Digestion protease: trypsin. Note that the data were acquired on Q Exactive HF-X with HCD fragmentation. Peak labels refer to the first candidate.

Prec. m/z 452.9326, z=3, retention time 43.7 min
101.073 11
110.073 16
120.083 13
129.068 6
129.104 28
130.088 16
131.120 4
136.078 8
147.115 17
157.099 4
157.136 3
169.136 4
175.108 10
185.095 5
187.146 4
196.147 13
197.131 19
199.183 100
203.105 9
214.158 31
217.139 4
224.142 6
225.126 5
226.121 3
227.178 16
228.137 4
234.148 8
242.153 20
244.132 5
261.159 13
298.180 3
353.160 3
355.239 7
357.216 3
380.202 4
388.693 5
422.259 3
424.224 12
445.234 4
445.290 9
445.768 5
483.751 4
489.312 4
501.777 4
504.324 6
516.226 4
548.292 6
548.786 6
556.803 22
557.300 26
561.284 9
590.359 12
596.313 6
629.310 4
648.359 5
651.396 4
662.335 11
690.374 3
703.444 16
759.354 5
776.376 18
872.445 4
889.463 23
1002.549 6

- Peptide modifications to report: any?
  The answer is no.

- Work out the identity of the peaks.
  147.115 [y(1)], 261.159 [y(2)], 424.224 [y(3)], 561.284 [y(4)], 662.335 [y(5)], 776.376 [y(6)], 388.693 [y(6)^2], 889.463 [y(7)], 445.234 [y(7)^2], 1002.549 [y(8)], 501.777 [y(8)^2], 227.178 [b(2)], 355.239 [b(3)], 129.104 [y(1)-H2O], 130.088 [y(1)-NH3], 244.132 [y(2)-NH3], 759.354 [y(6)-NH3], 556.803 [y(9)-H2O^2], 557.300 [y(9)-NH3^2], 199.183 [a(2)], 214.158 [internal IQ-CO], 228.137 [internal LN], 242.153 [internal IQ], 353.160 [internal NTH], 516.226 [internal NTHY], 101.073 [immonium Q], 110.073 [immonium H], 136.078 [immonium Y]

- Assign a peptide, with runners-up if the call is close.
  LIQILNTHYNK
How sure: 99%
Competing matches: none found

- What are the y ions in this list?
  y1, y2, y3, y4, y5, y6, y7 and y8.

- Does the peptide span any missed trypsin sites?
  Count: 0.